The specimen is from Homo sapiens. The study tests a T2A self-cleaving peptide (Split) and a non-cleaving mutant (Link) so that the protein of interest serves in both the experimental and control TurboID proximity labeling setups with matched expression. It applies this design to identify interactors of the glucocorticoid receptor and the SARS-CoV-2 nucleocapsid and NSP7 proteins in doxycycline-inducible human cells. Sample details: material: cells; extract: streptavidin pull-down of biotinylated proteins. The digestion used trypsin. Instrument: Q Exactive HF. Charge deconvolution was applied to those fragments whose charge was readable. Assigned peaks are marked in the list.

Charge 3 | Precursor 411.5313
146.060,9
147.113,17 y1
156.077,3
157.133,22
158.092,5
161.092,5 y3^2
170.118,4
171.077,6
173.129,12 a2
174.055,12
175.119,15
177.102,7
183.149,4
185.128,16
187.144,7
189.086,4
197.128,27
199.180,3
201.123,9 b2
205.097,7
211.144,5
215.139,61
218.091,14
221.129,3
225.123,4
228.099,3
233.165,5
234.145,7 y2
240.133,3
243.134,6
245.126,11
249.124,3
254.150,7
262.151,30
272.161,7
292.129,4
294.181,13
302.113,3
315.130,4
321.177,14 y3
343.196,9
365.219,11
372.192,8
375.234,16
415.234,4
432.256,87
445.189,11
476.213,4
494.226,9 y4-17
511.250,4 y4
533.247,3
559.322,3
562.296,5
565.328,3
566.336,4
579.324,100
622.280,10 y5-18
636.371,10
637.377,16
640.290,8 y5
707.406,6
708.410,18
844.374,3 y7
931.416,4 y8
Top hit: LSTSGFEW(kyn)SSK
Est. probability: 40%
Also possible: something else (60%)